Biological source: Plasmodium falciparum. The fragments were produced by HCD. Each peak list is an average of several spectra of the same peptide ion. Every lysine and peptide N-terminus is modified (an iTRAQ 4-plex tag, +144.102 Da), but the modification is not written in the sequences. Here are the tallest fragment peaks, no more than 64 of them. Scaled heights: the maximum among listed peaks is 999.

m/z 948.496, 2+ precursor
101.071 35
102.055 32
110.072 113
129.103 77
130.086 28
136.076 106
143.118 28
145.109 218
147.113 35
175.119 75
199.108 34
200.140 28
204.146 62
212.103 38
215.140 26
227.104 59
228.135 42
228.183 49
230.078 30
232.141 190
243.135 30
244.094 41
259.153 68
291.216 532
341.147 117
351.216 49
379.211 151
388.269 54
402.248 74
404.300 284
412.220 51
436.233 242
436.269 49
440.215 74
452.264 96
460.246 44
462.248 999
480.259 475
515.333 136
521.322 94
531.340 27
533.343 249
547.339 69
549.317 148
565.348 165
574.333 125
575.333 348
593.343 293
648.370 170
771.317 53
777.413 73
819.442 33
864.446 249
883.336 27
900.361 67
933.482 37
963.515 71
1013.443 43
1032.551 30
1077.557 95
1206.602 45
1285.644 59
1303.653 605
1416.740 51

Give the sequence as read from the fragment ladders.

A precursor at m/z 948.496 with charge 2+ means a neutral mass of 1894.977 Da.

Reading from the C-terminal end, the y series starts at water plus a proton (19.018):
y1 291.216: +272.198 = K(+144.10)
y2 404.300: +113.084 = L/I
y3 533.343: +129.043 = E
y4 648.370: +115.027 = D
y5 777.413: +129.043 = E
y6 864.446: +87.033 = S
y7 963.515: +99.069 = V
y8 1077.557: +114.042 = N
y9 1206.602: +129.045 = E
y10 1303.653: +97.051 = P
y11 1416.740: +113.087 = L/I
Step from the last y ion to MH+: 479.24 = a gap that this step does not resolve

From the N-terminus, the b series, with one proton (1.007) as its origin:
b1 232.141: +231.134 = S with the terminal +144.10
b2 379.211: +147.070 = F
b3 480.259: +101.048 = T
b4 593.343: +113.084 = L/I
b6 819.442: +226.099 = maybe E + P; order not shown
b7 933.482: +114.040 = N
b8 1032.551: +99.069 = V

The matching sequence is SFTLPENVSEDEIK, which has a calculated mass of 1894.977 Da. The steps do not tell L from I, so the letters chosen there are not shown by the ladders.

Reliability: almost certain, 99%
Identified fragments: Imm-E at 102.055; whole tag at 145.109; internal-PE-CO at 199.108; a1 at 204.146; internal-TL at 215.140; internal-PE at 227.104; b1 at 232.141; internal-EI at 243.135; internal-EN at 244.094; y1 at 291.216; internal-PEN at 341.147; a2 at 351.216; b2 at 379.211; y2 at 404.300; internal-PENV at 440.215; a3 at 452.264; b3-H2O at 462.248; b3 at 480.259; y3-H2O at 515.333; y3 at 533.343; a4 at 565.348; b4-H2O at 575.333; b4 at 593.343; y4 at 648.370; y5 at 777.413; b6 at 819.442; y6 at 864.446; b7 at 933.482; y7 at 963.515; b8 at 1032.551; y8 at 1077.557; y9 at 1206.602; y10-H2O at 1285.644; y10 at 1303.653; y11 at 1416.740